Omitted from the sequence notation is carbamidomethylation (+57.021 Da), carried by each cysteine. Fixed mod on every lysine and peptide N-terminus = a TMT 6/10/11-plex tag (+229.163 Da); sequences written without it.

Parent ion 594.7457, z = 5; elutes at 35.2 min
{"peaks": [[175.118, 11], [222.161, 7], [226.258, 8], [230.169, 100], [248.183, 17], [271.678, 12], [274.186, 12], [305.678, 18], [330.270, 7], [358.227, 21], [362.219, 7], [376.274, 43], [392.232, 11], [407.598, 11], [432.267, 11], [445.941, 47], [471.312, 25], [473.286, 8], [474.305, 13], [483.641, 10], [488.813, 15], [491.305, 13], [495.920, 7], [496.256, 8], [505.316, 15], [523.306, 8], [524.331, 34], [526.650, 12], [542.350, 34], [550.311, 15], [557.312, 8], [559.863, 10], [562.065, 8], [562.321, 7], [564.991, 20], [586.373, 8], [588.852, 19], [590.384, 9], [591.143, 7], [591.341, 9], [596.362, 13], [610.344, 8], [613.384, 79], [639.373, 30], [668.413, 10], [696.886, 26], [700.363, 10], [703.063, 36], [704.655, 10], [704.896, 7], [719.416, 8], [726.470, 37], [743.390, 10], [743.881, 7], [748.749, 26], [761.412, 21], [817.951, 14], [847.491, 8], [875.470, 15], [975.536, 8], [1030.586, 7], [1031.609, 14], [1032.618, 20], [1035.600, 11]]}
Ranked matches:
1) QIAAIHKDLEDTEANKEK [99%]
PTMs: only the fixed ones; Calculated monoisotopic mass: 2968.7005 Da; Matched intensity: 68%; Cleavages seen: 16 of 17; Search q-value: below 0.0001; From protein: Structural maintenance of chromosomes protein 3 (SMC3, Q9UQE7); Position in protein: 412-429; Measured neutral mass: 2968.692 Da; Order taken from the database: N15-K16
Annotated peaks: 230.17 intact tag, 358.23 b1, 376.27 y1, 407.60 b7(3+), 432.27 b6(2+), 445.94 b8(3+), 471.31 b2, 483.64 b9(3+), 488.81 y4(2+), 505.32 y2, 524.33 y5(2+), 526.65 b10(3+), 542.35 b3, 564.99 b11(3+), 586.37 internal-KDL, 588.85 y6(2+), 591.14 parent-H2O(5+), 591.34 parent-NH3(5+), 596.36 b4-NH3, 613.38 b4, 639.37 y7(2+), 668.41 b8(2+), 696.89 y8(2+), 703.06 y12(3+), 726.47 b5, 748.75 y13(3+), 761.41 y9(2+), 817.95 y10(2+), 875.47 y11(2+)

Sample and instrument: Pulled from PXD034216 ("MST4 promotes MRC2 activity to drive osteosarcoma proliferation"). The sample was taken from Homo sapiens. Experimental condition: strain: SaOS-2; material: osteosarcoma cells; tmt mix: MST4 overexpression and empty vector control, three replicates each. Enzyme: trypsin. Which instrument and fragmentation? Orbitrap Fusion and HCD.